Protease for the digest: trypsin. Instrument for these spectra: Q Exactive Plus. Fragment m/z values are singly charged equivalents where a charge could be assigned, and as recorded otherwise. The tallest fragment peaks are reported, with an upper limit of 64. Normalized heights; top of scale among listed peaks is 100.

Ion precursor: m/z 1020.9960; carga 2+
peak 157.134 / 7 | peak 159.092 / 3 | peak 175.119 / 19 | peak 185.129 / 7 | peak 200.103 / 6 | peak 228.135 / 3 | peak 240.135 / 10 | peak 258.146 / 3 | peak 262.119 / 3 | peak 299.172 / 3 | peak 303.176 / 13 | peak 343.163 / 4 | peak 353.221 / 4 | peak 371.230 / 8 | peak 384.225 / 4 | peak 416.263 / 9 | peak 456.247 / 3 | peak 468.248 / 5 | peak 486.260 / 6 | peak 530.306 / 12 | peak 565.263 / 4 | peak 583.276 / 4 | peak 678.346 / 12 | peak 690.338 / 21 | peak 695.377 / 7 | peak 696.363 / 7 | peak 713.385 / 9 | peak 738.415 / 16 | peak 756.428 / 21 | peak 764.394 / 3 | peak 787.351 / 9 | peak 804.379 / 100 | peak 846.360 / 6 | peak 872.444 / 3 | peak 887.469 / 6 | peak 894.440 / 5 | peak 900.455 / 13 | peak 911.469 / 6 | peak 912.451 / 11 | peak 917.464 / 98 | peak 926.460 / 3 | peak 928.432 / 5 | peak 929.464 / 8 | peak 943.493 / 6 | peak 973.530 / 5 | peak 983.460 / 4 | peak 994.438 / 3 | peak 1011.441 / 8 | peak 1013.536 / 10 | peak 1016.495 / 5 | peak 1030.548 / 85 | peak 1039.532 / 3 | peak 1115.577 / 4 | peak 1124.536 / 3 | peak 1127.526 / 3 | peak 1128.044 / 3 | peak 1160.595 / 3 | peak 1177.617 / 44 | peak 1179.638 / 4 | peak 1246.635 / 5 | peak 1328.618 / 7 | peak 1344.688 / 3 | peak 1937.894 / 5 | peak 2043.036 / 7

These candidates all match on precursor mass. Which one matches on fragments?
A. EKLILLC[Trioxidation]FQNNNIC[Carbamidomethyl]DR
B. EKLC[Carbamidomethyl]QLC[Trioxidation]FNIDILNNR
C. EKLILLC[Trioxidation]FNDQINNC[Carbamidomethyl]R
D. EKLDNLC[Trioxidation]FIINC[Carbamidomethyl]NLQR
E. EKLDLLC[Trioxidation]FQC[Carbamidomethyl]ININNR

Choice D (EKLDNLC[Trioxidation]FIINC[Carbamidomethyl]NLQR).

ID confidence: strong, 90%
Annotated peaks:
* 175.119 = y1
* 228.135 = int NL
* 240.135 = b2-H2O
* 258.146 = b2
* 303.176 = y2
* 343.163 = int LDN
* 353.221 = b3-H2O
* 371.230 = b3
* 416.263 = y3
* 456.247 = int LDNL
* 468.248 = b4-H2O
* 486.260 = b4
* 530.306 = y4
* 583.276 = b5-NH3
* 690.338 = y5
* 695.377 = b6-H2O
* 696.363 = b6-NH3
* 713.385 = b6
* 787.351 = y6-NH3
* 804.379 = y6
* 917.464 = y7
* 1011.441 = b8
* 1030.548 = y8
* 1124.536 = b9
* 1160.595 = y9-NH3
* 1177.617 = y9
* 1328.618 = y10